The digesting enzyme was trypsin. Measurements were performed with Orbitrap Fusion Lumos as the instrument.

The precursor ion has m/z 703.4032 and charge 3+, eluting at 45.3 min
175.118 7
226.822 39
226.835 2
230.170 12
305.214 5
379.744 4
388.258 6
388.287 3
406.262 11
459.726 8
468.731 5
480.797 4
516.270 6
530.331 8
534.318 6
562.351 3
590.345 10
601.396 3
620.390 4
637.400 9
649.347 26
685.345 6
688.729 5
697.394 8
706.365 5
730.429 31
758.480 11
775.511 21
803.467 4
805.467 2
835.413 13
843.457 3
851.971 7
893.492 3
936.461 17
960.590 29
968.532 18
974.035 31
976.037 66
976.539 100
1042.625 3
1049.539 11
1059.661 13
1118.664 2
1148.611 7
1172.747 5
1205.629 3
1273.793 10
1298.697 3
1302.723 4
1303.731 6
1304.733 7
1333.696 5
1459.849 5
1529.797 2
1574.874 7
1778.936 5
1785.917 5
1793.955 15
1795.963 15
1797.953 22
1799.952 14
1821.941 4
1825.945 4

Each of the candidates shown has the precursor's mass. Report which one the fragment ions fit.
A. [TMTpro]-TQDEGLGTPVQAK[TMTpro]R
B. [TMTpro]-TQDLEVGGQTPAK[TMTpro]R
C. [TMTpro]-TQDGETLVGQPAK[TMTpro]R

The answer is C.

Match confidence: 99%
Assigned peaks:
- 175.12: y1
- 775.51: y4
- 388.26: y4++
- 960.59: y6
- 480.80: y6++
- 1059.66: y7
- 530.33: y7++
- 1172.75: y8
- 1273.79: y9
- 637.40: y9++
- 1459.85: y11
- 730.43: y11++
- 1574.87: y12
- 851.97: y13++
- 406.26: b1
- 534.32: b2
- 649.35: b3
- 706.37: b4
- 835.41: b5
- 936.46: b6
- 1049.54: b7
- 1148.61: b8
- 1205.63: b9
- 1333.70: b10
- 758.48: y4-NH3
- 379.74: y4-NH3++
- 1042.63: y7-NH3
- 843.46: y13-NH3++
- 697.39: parent-H2O+++
- 601.40: internal PAK[TMTpro]
- 305.21: intact tag